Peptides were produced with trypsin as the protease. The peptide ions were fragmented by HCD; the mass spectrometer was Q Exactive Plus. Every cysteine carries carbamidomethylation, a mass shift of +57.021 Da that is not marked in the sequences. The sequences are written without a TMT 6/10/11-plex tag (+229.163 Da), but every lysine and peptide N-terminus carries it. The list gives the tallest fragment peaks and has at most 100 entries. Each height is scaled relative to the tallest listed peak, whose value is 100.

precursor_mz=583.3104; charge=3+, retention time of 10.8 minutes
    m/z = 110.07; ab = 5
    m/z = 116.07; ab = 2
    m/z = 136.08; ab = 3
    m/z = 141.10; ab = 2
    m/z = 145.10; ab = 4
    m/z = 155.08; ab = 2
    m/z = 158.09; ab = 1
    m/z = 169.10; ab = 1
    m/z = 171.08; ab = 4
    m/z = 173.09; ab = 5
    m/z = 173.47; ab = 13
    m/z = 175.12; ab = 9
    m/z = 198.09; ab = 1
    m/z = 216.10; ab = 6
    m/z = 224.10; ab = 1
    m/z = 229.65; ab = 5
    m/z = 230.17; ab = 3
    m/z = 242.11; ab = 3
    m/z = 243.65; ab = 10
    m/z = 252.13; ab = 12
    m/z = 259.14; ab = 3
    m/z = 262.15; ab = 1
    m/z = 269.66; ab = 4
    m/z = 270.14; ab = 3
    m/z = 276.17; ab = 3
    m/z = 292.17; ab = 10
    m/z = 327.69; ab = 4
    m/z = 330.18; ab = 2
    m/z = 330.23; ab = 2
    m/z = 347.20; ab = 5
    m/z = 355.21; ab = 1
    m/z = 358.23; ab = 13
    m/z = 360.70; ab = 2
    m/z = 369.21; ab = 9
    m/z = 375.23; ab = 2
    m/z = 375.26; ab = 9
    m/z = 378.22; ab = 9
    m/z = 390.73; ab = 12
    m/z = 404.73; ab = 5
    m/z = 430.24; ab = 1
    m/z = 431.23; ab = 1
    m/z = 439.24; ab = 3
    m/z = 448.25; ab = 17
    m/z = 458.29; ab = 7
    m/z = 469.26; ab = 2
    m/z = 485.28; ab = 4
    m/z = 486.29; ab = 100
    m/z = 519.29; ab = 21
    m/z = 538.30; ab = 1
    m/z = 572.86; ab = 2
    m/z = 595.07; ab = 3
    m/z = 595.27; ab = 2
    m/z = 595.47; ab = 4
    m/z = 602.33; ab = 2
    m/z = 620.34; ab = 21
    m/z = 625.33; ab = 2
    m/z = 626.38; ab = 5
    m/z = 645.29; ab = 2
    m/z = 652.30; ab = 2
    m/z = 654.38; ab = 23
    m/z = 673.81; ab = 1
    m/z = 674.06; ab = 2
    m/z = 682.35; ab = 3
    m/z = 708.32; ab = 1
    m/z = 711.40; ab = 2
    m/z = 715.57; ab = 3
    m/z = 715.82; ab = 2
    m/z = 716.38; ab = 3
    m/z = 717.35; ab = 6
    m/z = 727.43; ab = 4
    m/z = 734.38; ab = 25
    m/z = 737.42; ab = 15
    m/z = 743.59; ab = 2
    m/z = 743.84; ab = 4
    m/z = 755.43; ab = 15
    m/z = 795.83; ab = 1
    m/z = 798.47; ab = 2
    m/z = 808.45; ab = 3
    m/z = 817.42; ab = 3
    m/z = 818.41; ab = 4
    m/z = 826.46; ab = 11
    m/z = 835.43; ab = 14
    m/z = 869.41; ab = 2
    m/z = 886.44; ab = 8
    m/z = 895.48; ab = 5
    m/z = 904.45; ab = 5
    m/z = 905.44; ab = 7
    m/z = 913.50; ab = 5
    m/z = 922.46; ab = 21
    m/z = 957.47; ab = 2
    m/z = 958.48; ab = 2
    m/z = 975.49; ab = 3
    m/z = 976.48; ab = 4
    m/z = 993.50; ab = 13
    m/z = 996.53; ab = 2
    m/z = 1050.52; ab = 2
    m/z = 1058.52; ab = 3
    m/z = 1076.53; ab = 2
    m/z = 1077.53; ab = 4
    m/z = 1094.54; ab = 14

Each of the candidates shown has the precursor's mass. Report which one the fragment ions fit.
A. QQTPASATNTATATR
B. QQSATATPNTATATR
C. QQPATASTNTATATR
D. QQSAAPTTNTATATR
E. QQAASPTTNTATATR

Option C. Match counts for b and y ions: 13 for A, 9 for B, 17 for C, 11 for D and 11 for E.

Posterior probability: 0.99
Fragment annotation: PA-CO internal 141.10, AT-CO internal 145.10, AT-H2O internal 155.08, y1-NH3 158.09, PA internal 169.10, AT internal 173.09, y1 175.12, TN-H2O internal 198.09, TN internal 216.10, tag ion 230.17, PAT-H2O internal 252.13, y2-NH3 259.14, PAT internal 270.14, y2 276.17, y3-NH3 330.18, a1 330.23, y3 347.20, b1 358.23, y4-H2O 430.24, y4-NH3 431.23, y4 448.25, a2 458.29, b2-NH3 469.26, b2 486.29, y5 519.29, y6-H2O 602.33, y6 620.34, a4 626.38, b4 654.38, y7-H2O 716.38, y7-NH3 717.35, a5 727.43, y7 734.38, b5-H2O 737.42, b5 755.43, a6 798.47, b6-H2O 808.45, y8-H2O 817.42, y8-NH3 818.41, b6 826.46, y8 835.43, b7-H2O 895.48, y9-H2O 904.45, y9-NH3 905.44, b7 913.50, y9 922.46, y10-H2O 975.49, y10-NH3 976.48, y10 993.50, b8-H2O 996.53, y11-H2O 1076.53, y11-NH3 1077.53, y11 1094.54